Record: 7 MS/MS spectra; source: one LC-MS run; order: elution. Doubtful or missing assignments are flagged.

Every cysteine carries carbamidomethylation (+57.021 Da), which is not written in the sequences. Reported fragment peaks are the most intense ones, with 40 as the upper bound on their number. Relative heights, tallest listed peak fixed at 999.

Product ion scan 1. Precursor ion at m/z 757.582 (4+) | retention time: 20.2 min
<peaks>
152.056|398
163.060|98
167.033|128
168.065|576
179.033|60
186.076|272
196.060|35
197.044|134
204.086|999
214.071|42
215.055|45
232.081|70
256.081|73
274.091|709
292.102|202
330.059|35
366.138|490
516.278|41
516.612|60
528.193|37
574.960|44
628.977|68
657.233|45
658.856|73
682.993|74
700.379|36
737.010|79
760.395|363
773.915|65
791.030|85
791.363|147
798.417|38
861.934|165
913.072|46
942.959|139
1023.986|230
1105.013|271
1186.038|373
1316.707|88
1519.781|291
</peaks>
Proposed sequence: not identified
Observed mass: 3026.299 Da

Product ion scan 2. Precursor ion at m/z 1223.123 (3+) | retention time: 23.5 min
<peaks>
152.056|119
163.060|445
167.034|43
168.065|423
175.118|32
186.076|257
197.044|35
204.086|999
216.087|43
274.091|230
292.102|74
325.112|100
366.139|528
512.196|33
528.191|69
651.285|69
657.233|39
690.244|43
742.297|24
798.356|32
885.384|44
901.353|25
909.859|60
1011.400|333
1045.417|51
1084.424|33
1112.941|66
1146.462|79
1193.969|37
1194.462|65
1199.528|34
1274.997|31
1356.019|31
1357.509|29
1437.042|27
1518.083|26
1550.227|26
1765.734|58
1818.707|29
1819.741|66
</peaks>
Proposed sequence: DPCSNVTCSFGSTCAR with an N-glycan of about 1849 Da, composition not settled (0.90)
Observed mass: 3666.347 Da
Peak annotations:
<peaks>
152.056|119 n/a
163.060|445 n/a
167.034|43 n/a
168.065|423 HexNAc-2H2O oxonium
175.118|32 y1
186.076|257 HexNAc-H2O oxonium
197.044|35 n/a
204.086|999 HexNAc oxonium
216.087|43 n/a
274.091|230 n/a
292.102|74 n/a
325.112|100 n/a
366.139|528 HexHexNAc oxonium
512.196|33 HexHexNAcFuc oxonium
528.191|69 Hex2HexNAc oxonium
651.285|69 y6
657.233|39 n/a
690.244|43 n/a
742.297|24 Y2 3+
798.356|32 y7
885.384|44 y8
901.353|25 n/a
909.859|60 Y0 2+
1011.400|333 Y1 2+
1045.417|51 y9
1084.424|33 Y1+Fuc 2+
1112.941|66 Y2 2+
1146.462|79 y10
1193.969|37 Y3 2+
1194.462|65 Y3 2+ M+1
1199.528|34 n/a
1274.997|31 Y4 2+
1356.019|31 Y5 2+
1357.509|29 n/a
1437.042|27 n/a
1518.083|26 n/a
1550.227|26 n/a
1765.734|58 n/a
1818.707|29 Y0
1819.741|66 n/a
</peaks>

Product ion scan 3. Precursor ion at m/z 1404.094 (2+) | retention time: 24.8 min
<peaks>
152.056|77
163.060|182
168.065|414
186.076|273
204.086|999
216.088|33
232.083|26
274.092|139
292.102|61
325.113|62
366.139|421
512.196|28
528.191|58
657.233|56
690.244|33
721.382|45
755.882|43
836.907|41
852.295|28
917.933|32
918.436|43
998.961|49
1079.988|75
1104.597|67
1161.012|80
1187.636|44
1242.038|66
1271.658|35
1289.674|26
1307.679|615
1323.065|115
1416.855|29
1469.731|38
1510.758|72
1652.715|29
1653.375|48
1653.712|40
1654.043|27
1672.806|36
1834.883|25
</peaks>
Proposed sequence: none found
Observed mass: 2806.173 Da

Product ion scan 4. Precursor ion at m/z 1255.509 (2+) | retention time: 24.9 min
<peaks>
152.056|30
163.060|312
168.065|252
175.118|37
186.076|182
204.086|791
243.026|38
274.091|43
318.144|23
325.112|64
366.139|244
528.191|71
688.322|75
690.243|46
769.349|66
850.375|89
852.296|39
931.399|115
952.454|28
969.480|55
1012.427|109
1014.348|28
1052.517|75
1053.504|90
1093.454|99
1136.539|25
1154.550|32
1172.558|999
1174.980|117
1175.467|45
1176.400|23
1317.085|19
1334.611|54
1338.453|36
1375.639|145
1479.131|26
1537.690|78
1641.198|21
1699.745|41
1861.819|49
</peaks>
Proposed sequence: no peptide assigned
Observed mass: 2509.003 Da

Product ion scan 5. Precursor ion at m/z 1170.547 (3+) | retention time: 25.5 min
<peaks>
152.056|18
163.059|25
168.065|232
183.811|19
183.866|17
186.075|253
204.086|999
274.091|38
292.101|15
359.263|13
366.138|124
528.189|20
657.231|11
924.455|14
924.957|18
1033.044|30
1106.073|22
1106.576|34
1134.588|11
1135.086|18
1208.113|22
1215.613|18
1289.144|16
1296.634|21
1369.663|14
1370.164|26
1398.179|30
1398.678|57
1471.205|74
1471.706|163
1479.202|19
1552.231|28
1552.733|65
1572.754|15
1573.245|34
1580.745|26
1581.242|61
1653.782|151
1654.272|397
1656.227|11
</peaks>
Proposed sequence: none found
Observed mass: 3508.619 Da

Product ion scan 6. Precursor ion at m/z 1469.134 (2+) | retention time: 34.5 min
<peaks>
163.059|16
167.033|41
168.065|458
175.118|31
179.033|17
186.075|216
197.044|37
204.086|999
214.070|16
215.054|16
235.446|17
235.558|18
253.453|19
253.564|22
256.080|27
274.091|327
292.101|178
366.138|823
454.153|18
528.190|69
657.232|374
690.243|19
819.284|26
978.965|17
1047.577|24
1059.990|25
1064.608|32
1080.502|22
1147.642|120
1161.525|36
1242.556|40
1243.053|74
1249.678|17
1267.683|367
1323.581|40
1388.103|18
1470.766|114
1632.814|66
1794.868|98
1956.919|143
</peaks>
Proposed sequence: unidentified
Observed mass: 2936.253 Da

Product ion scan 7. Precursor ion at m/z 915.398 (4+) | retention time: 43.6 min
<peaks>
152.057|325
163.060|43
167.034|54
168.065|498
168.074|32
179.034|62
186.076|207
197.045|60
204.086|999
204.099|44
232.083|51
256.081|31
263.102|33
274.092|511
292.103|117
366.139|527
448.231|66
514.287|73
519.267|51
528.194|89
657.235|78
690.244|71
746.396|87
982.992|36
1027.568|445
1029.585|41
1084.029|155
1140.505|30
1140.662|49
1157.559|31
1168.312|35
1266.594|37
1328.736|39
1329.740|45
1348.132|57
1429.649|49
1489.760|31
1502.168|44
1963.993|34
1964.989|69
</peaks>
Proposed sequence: DFVNCSTLPALNLASWR with an N-glycan of about 1695 Da, composition not settled (0.90)
Observed mass: 3657.563 Da
Peak annotations:
<peaks>
152.057|325 n/a
163.060|43 n/a
167.034|54 n/a
168.065|498 HexNAc-2H2O oxonium
168.074|32 n/a
179.034|62 n/a
186.076|207 HexNAc-H2O oxonium
197.045|60 n/a
204.086|999 HexNAc oxonium
204.099|44 n/a
232.083|51 n/a
256.081|31 n/a
263.102|33 b2
274.092|511 NeuAc-H2O oxonium
292.103|117 NeuAc oxonium
366.139|527 HexHexNAc oxonium
448.231|66 y3
514.287|73 y9 2+
519.267|51 y4
528.194|89 Hex2HexNAc oxonium
657.235|78 HexHexNAcNeuAc oxonium
690.244|71 n/a
746.396|87 y6
982.992|36 n/a
1027.568|445 y9
1029.585|41 n/a
1084.029|155 Y1 2+
1140.505|30 n/a
1140.662|49 y10
1157.559|31 n/a
1168.312|35 n/a
1266.594|37 Y3 2+
1328.736|39 y12
1329.740|45 y12 M+1
1348.132|57 n/a
1429.649|49 n/a
1489.760|31 n/a
1502.168|44 n/a
1963.993|34 n/a
1964.989|69 n/a
</peaks>

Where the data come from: The peptides result from digestion with trypsin. Fragmented by HCD.